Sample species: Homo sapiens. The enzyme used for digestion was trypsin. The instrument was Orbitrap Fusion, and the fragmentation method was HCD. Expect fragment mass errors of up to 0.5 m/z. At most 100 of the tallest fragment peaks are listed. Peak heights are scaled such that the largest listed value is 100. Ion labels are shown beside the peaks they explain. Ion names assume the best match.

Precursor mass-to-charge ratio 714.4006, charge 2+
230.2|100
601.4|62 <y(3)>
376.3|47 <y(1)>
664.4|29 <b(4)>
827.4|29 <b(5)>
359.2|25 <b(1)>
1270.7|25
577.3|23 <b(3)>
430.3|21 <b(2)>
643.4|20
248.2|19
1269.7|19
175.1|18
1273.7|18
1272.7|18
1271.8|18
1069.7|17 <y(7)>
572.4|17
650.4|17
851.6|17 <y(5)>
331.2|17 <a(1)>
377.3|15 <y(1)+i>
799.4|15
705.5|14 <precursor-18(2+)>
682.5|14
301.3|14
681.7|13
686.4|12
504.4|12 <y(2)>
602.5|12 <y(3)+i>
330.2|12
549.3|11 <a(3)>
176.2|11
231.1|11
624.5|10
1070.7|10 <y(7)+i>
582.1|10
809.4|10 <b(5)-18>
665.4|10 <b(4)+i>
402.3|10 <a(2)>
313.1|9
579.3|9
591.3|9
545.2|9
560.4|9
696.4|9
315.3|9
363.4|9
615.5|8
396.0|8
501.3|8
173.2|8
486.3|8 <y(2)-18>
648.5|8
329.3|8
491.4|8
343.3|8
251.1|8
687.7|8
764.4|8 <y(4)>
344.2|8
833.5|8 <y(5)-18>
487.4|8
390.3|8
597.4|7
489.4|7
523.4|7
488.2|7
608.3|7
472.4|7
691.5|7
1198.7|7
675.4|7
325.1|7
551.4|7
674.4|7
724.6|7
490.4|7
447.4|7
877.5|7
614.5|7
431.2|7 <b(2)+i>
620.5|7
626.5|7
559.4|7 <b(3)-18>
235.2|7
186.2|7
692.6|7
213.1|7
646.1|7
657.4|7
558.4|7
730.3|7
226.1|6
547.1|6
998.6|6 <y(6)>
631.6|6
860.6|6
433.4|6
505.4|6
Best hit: (tmt)-EAFSYPQK(tmt) - very strong, 99%
Elemental formula: C61[13C]8H104N12[15N]2O18
Theoretical neutral mass: 1426.7862 Da
Intensity explained: 35%
Protein's organism: Homo sapiens
Measured neutral mass: 1426.787 Da
Order taken from the database: none